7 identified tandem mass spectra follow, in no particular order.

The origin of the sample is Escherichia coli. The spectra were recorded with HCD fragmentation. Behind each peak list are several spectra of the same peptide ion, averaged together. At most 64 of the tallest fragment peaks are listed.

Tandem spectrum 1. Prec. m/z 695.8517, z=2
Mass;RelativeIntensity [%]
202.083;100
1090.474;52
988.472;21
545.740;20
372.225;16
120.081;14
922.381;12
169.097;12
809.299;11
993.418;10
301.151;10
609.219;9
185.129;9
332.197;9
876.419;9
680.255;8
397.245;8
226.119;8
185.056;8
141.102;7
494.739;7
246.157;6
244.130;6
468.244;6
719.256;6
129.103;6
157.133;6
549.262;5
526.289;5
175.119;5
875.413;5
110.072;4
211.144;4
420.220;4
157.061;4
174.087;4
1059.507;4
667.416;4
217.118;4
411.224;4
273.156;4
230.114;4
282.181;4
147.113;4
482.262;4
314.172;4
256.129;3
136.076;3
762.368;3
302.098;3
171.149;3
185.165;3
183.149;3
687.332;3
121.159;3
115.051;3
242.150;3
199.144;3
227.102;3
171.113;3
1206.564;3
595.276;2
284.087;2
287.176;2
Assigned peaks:
120.081 → immonium F
157.133 → a2
175.119 → y1
185.129 → b2
246.157 → y2
332.197 → b3
494.739 → y9^2+
549.262 → y5
595.276 → y11-17^2+
687.332 → prec-17^2+
762.368 → y7
988.472 → y9
1059.507 → y10
1206.564 → y11
Proposed sequence: ALFAPENVSTDAR
Confidence: 0.99
Mods: none | Cleavages seen: 7 of 12

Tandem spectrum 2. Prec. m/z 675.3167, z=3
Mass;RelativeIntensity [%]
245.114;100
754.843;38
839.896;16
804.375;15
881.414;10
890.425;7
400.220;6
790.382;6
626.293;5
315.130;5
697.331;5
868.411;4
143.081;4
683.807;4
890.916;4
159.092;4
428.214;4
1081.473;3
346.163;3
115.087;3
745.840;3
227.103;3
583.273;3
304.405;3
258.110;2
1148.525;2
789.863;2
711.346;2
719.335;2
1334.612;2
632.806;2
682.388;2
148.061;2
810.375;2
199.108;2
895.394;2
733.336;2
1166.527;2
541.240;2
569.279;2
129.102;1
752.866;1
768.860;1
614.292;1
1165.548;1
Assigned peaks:
115.087 → a2
143.081 → b2
148.061 → y1
159.092 → immonium W
199.108 → TP internal
227.103 → y2-18
245.114 → y2
258.110 → b3
315.130 → b4
346.163 → y3
400.220 → a5
428.214 → b5
583.273 → b10^2+
614.292 → b6
632.806 → b11^2+
697.331 → b12^2+
745.840 → b13-18^2+
754.843 → b13^2+
789.863 → y13-18^2+
804.375 → b14^2+
839.896 → b15^2+
881.414 → b16-18^2+
890.425 → b16^2+
890.916 → b16^2+ 13C
1148.525 → b10-17
1165.548 → b10
Proposed sequence: AADGLWEEHRVEDVATPE
Confidence: 0.99
Mods: none | Cleavages seen: 13 of 17 | Taxon: Escherichia coli

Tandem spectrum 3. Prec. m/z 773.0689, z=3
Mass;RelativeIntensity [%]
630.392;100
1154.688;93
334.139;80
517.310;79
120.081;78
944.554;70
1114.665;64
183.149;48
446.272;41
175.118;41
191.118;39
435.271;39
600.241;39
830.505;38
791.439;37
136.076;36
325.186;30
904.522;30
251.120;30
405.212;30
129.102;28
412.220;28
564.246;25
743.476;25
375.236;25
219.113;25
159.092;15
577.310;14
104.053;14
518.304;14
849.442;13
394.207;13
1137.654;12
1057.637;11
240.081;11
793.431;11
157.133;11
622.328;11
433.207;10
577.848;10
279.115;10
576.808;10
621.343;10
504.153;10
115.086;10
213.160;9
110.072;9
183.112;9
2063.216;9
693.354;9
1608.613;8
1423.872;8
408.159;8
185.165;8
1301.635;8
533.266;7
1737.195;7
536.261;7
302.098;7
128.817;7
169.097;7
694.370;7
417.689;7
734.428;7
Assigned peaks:
120.081 → immonium F
175.118 → y1
191.118 → a2
219.113 → b2
302.098 → DDA internal
334.139 → b3
375.236 → y3
405.212 → a4
433.207 → b4
446.272 → y4
517.310 → y5
518.304 → y5 13C
630.392 → y6
743.476 → y7
830.505 → y8
1137.654 → y11-18
Proposed sequence: AFDVLSDDDALPLN(+0.98)SLLAAISR
Confidence: 0.90
Mods: deamidation on N14 | Cleavages seen: 10 of 21 | Taxon: Escherichia coli

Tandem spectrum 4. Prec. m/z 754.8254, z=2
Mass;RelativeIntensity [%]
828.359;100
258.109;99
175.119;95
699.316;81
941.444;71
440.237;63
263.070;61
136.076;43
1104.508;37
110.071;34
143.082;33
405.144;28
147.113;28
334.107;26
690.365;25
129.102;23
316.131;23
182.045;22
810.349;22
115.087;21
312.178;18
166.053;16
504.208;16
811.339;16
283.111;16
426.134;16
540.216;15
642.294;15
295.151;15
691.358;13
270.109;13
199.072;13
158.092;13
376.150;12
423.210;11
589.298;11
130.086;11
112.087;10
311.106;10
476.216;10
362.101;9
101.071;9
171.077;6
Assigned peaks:
101.071 → immonium Q
110.071 → immonium H
112.087 → immonium R-17
115.087 → a2
136.076 → immonium Y
143.082 → b2
158.092 → y1-17
175.119 → y1
258.109 → b3
263.070 → DM(+15.99) internal
283.111 → M(+15.99)Y-28 internal
295.151 → y2-17
311.106 → M(+15.99)Y internal
312.178 → y2
334.107 → ADM(+15.99) internal
405.144 → b4
423.210 → y3-17
426.134 → DM(+15.99)Y internal
440.237 → y3
504.208 → b5-64
642.294 → y5
699.316 → y6
811.339 → y7-17
828.359 → y7
941.444 → y8
1104.508 → y9
Proposed sequence: AADM(+15.99)YLEGSDQHR
Confidence: 0.99
Mods: oxidation on M4 | Cleavages seen: 10 of 12 | Taxon: Escherichia coli

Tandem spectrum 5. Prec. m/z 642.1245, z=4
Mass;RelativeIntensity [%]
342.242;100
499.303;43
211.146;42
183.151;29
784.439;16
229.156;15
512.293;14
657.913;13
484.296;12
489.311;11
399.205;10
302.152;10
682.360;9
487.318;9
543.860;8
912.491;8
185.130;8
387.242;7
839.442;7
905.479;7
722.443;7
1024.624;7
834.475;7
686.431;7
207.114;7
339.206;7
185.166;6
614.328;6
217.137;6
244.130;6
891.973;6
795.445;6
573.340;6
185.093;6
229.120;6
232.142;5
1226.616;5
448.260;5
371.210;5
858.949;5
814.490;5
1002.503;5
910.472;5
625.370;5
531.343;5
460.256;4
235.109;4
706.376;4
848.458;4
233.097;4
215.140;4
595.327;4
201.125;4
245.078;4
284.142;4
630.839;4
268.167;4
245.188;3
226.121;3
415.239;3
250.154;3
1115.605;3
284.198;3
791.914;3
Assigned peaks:
185.130 → b2
250.154 → y4^2+
284.198 → b3
339.206 → PLQ internal
487.318 → b9^2+
499.303 → y4
531.343 → b5-18
543.860 → b10^2+
614.328 → y5
657.913 → b12^2+
722.443 → b13^2+
784.439 → y7
912.491 → y8
Proposed sequence: ALVKHPTLLILDEPLQGLDPLNR
Confidence: 0.90
Mods: none | Cleavages seen: 10 of 22 | Taxon: Escherichia coli

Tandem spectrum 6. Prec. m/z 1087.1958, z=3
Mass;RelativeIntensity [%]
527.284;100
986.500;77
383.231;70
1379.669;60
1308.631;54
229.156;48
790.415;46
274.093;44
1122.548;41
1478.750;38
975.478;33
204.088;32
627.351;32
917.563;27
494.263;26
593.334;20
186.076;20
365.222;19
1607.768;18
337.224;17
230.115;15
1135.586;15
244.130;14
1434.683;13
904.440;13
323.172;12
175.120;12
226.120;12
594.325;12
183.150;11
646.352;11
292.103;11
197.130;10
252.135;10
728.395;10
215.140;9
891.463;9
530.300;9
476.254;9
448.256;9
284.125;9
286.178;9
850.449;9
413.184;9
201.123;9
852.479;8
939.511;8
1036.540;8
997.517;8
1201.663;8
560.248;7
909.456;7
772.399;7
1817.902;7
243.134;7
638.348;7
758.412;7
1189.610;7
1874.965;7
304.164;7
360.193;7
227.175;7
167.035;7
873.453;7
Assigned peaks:
175.120 → y1
197.130 → IT-18 internal
215.140 → IT internal
226.120 → APG internal
243.134 → LE internal
244.130 → a3
252.135 → PGP internal
286.178 → AIT internal
304.164 → y2
323.172 → APGP internal
365.222 → PGPL internal
494.263 → PGPLE internal
593.334 → PGPLEV internal
646.352 → y6
904.440 → y8
909.456 → y16^2+
975.478 → y9
986.500 → y18^2+
1122.548 → y10
1308.631 → y11
1379.669 → y12
1478.750 → y13
1607.768 → y14
1817.902 → y16
1874.965 → y17
Proposed sequence: AEAITEEWRMAPGPLEVAWFAEETAAVER
Confidence: 0.90
Mods: none | Cleavages seen: 13 of 28 | Taxon: Escherichia coli

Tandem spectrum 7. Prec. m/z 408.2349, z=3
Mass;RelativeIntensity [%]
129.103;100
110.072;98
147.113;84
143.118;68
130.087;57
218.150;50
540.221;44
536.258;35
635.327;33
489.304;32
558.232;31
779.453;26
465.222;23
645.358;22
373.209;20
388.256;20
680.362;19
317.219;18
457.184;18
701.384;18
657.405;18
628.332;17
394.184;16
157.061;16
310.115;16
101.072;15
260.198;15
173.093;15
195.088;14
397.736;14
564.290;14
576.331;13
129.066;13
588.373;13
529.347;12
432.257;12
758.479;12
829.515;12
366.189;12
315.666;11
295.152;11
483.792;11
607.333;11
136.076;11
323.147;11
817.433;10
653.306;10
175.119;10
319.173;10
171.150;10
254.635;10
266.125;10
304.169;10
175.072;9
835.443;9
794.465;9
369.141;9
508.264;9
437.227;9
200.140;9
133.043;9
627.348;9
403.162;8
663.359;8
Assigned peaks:
101.072 → a2
110.072 → immonium H
129.066 → b2
129.103 → y1-18
130.087 → y1-17
147.113 → y1
173.093 → TA internal
200.140 → y2-18
218.150 → y2
266.125 → GAH internal
317.219 → y3
323.147 → GGAH internal
366.189 → a5
388.256 → y4
394.184 → b5
437.227 → a6
465.222 → b6
483.792 → y10^2+
489.304 → y5
508.264 → a7
536.258 → b7
576.331 → y13^2+
588.373 → y6
607.333 → a8
635.327 → b8
758.479 → y8
817.433 → b10-18
829.515 → y9
835.443 → b10
Proposed sequence: AGGAHAAVVTAVAK
Confidence: 0.99
Mods: none | Cleavages seen: 12 of 13